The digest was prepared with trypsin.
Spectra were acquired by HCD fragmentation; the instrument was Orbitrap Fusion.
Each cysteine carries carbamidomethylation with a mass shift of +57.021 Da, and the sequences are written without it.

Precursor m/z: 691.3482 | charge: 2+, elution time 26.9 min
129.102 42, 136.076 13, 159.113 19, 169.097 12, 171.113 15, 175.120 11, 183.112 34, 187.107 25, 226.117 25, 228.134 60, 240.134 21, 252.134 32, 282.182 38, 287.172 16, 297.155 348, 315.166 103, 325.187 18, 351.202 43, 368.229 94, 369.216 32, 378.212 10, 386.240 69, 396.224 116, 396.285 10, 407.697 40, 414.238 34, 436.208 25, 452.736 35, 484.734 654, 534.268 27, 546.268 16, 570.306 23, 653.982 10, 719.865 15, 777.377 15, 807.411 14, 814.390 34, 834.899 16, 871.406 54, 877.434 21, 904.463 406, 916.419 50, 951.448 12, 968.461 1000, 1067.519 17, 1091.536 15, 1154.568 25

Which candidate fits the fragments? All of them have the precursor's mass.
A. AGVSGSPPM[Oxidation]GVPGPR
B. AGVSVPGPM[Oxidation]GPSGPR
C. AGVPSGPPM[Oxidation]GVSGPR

B

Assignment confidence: 85%
Also possible: AGVSVPGP[Oxidation]MGPSGPR (confidence 10%)
Ions assigned, assuming the first: 159.113 = internal-VS-CO | 169.097 = internal-VS-H2O | 175.120 = y_1 | 187.107 = internal-VS | 228.134 = b_3 | 252.134 = internal-PGP | 287.172 = a_4 | 297.155 = b_4-H2O | 315.166 = b_4 | 351.202 = internal-VPGP | 386.240 = a_5 | 396.224 = b_5-H2O | 407.697 = y_8++ | 414.238 = b_5 | 436.208 = y_9++ | 452.736 = y_10-CH4SO++ | 484.734 = y_10++ | 534.268 = y_11++ | 570.306 = y_6 | 807.411 = y_9-CH4SO | 814.390 = y_8 | 871.406 = y_9 | 904.463 = y_10-CH4SO | 968.461 = y_10 | 1067.519 = y_11 | 1154.568 = y_12